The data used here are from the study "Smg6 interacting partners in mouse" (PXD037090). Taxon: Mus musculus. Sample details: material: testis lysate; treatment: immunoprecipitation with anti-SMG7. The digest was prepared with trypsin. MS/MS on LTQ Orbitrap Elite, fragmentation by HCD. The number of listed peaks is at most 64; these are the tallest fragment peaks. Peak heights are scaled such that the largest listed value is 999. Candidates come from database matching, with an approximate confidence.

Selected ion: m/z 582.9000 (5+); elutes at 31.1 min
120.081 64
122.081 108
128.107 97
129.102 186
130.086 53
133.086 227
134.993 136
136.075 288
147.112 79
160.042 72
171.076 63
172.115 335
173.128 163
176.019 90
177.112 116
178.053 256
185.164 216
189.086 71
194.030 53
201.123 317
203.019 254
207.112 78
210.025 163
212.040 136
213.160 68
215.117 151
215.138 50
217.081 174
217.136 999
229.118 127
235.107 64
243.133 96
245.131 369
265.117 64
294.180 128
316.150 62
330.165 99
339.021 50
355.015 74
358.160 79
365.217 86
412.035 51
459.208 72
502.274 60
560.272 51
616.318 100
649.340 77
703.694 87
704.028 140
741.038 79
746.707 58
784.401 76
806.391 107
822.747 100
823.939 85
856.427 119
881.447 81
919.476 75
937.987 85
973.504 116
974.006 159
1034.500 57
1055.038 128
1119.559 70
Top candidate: MLVTDLEYALDKKVEQDLW[Trp->Kynurenin]NHAFK
ID confidence: probable
Modified residues: oxidation to kynurenine on W19
Formula: C132H204N32O40S
Explained intensity: 69%
Cleavages seen: 18 of 23
Organism: Mus musculus
Observed mass: 2909.464 Da
Ions assigned:
  120.081 immonium F
  129.102 y1-H2O
  130.086 y1-NH3
  136.075 immonium Y
  147.112 y1
  173.128 int(VT-CO)
  185.164 int(LV-CO)
  189.086 int(TD-CO)
  201.123 int(VT)
  207.112 int(YA-CO)
  213.160 int(LV)
  215.138 int(LE-CO)
  217.081 int(TD)
  217.136 a2
  229.118 int(DL)
  235.107 int(YA)
  243.133 int(LE)
  245.131 b2
  294.180 y2
  316.150 int(VTD)
  330.165 int(TDL)
  358.160 int(DLE)
  365.217 y3
  459.208 int(TDLE)
  502.274 y4
  560.272 b5
  616.318 y5
  649.340 y16³⁺
  703.694 y17³⁺
  704.028 y17³⁺ M+1
  746.707 y18³⁺
  784.401 y19³⁺
  806.391 y6
  822.747 y20³⁺
  823.939 y13²⁺
  856.427 y21³⁺
  881.447 y14²⁺
  919.476 y7
  937.987 y15²⁺
  973.504 y16²⁺
  974.006 y16²⁺ M+1
  1034.500 y8
  1055.038 y17²⁺
  1119.559 y18²⁺